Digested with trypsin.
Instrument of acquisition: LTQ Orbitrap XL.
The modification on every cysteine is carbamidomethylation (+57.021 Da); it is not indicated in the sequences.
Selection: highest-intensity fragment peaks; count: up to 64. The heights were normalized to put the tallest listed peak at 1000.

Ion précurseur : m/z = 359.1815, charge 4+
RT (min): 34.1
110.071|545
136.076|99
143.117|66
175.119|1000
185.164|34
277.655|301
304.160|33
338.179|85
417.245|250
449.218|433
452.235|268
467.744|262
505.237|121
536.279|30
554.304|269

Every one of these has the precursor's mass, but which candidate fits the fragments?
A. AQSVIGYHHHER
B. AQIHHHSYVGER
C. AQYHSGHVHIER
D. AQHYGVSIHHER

Option C.

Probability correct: 0.99
Explained peaks:
| m/z | ion |
|---|---|
| 175.119 | y1 +R |
| 304.160 | y2 +E |
| 417.245 | y3 +I |
| 554.304 | y4 +H |
| 277.655 | y4^2 |
| 467.744 | y8^2 |
| 536.279 | y9^2 +H |
| 110.071 | imm H |
| 136.076 | imm Y |